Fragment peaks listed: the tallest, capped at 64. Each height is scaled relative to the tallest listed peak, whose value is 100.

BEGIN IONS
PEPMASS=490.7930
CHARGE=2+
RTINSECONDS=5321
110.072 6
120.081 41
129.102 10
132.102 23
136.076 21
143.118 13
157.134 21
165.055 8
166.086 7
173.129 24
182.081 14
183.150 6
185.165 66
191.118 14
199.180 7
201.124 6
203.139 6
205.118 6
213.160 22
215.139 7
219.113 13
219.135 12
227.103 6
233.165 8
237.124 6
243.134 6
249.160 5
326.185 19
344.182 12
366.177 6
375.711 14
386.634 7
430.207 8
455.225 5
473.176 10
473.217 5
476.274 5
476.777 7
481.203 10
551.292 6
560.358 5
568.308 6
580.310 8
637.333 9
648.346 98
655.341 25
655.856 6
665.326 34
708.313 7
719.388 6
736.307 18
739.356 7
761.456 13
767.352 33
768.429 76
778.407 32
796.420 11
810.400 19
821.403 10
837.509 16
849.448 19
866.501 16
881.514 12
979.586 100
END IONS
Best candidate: VLLSLEHGL - firm, 99%
Precursor error: +1.2 ppm; Share of listed intensity explained: 27%; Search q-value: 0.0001; Protein match: Fatty acid synthase (FASN, P49327); Location: 344-352; Species: Homo sapiens; Measured neutral mass: 979.571 Da; Residues the ladder does not order: H7-G8
Peak annotations: 132.102 y1; 326.185 y3; 455.225 y4; 568.308 y5; 655.341 y6; 768.429 y7; 881.514 y8; 213.160 b2; 219.113 y4-H2O(2+); 637.333 y6-H2O; 375.711 y7-H2O(2+); 185.165 a2; 110.072 immonium H

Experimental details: Source organism: Homo sapiens. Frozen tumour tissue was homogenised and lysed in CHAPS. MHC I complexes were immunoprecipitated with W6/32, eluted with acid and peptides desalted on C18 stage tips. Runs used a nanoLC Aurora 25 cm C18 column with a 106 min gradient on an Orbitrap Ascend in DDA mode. Sample conditions: material: primary tumor tissue (colon); clinical group: colorectal adenocarcinoma; extract: HLA class I peptides (W6/32 immunoprecipitation). Measurement was carried out with no protease digestion. Mass spectrometer used: Orbitrap Ascend.